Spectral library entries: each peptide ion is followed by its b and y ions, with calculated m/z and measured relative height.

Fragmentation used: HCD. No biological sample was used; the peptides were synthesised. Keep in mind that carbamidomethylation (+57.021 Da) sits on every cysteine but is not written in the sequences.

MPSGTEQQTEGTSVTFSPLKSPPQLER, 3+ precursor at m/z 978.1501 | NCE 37
175.12; 31 (y1) | 229.10; 9 (b2) | 304.16; 6 (y2) | 316.13; 12 (b3) |
321.68; 3 (y5++) | 370.21; 9 (y6++) | 373.15; 6 (b4) | 417.25; 3 (y3) |
474.20; 5 (b5) | 477.77; 4 (y8++) | 545.30; 3 (y4) | 582.84; 11 (y10++) |
603.24; 6 (b6) | 626.36; 4 (y11++) | 642.36; 14 (y5) | 731.30; 9 (b7) |
739.41; 100 (y6) | 750.41; 6 (y13++) | 799.95; 4 (y14++) | 826.44; 88 (y7) |
859.36; 10 (b8) | 893.99; 3 (y16++) | 922.50; 6 (y17++) | 954.54; 34 (y8) |
960.41; 7 (b9) | 987.02; 4 (y18++) | 1037.54; 7 (y19++) | 1067.62; 16 (y9) |
1089.45; 5 (b10) | 1101.57; 3 (y20++) | 1164.67; 87 (y10) | 1251.71; 40 (y11) |
1398.77; 20 (y12) | 1499.82; 25 (y13) | 1685.92; 4 (y15) | 1843.99; 4 (y17) |
1973.03; 3 (y18)

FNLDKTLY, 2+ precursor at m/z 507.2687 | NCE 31
182.08; 85 (y1) | 262.12; 100 (b2) | 524.31; 22 (y4) | 618.32; 6 (b5) |
639.33; 23 (y5) | 719.37; 15 (b6) | 752.42; 30 (y6) | 832.46; 12 (b7) |
866.46; 23 (y7)

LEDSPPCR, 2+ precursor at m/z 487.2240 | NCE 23
175.12; 2 (y1) | 243.13; 65 (b2) | 265.13; 6 (y4++) | 358.16; 16 (b3) |
430.68; 4 (y7++) | 432.20; 9 (y3) | 445.19; 18 (b4) | 529.26; 48 (y4) |
542.25; 2 (b5) | 616.29; 25 (y5) | 731.31; 100 (y6) | 860.36; 13 (y7)

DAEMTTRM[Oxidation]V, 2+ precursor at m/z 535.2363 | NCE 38
187.07; 100 (b2) | 265.12; 7 (y2) | 316.11; 38 (b3) | 421.22; 10 (y3) |
522.27; 26 (y4) | 623.32; 66 (y5) | 754.36; 32 (y6) | 805.35; 4 (b7) |
883.40; 13 (y7)

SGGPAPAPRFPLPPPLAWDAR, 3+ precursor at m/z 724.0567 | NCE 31
145.06; 2 (b2) | 175.12; 6 (y1) | 202.08; 3 (b3) | 246.16; 54 (y2) |
299.14; 7 (b4) | 361.18; 2 (y3) | 370.17; 18 (b5) | 414.72; 18 (y7++) |
463.25; 62 (y8++) | 467.22; 2 (b6) | 469.75; 11 (b10++) | 511.77; 88 (y9++) |
518.27; 13 (b11++) | 538.26; 4 (b7) | 547.26; 4 (y4) | 574.81; 7 (b12++) |
618.30; 12 (y5) | 623.34; 12 (b13++) | 671.87; 7 (b14++) | 720.39; 2 (b15++) |
731.38; 10 (y6) | 791.42; 3 (b9) | 816.95; 10 (y14++) | 828.44; 68 (y7) |
852.47; 7 (y15++) | 901.00; 100 (y16++) | 905.49; 2 (b18++) | 925.49; 74 (y8) |
936.52; 9 (y17++) | 938.48; 10 (b10) | 985.04; 4 (y18++) | 1022.54; 56 (y9) |
1035.54; 2 (b11) | 1135.63; 2 (y10) | 1148.62; 84 (b12) | 1245.67; 3 (b13)

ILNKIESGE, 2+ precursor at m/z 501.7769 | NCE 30
148.06; 40 (y1) | 205.08; 19 (y2) | 227.18; 38 (b2) | 292.11; 11 (y3) |
341.22; 5 (b3) | 356.22; 19 (b6++) | 445.23; 6 (y8++) | 469.31; 8 (b4) |
534.24; 7 (y5) | 582.40; 6 (b5) | 662.34; 12 (y6) | 711.44; 5 (b6) |
776.38; 100 (y7) | 798.47; 5 (b7) | 855.49; 4 (b8) | 889.46; 48 (y8)

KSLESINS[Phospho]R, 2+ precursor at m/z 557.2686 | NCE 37
175.12; 85 (y1) | 216.13; 100 (b2) | 329.22; 46 (b3) | 458.26; 31 (b4) |
545.29; 15 (b5) | 656.28; 38 (y5) | 658.38; 15 (b6) | 785.32; 15 (y6) |
985.43; 46 (y8)

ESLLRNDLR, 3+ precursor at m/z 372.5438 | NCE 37
175.12; 39 (y1) | 259.14; 3 (y4++) | 288.20; 100 (y2) | 337.19; 12 (y5++) |
393.73; 22 (y6++) | 403.23; 3 (y3) | 450.27; 6 (y7++) | 493.79; 2 (y8++) |
517.27; 10 (y4)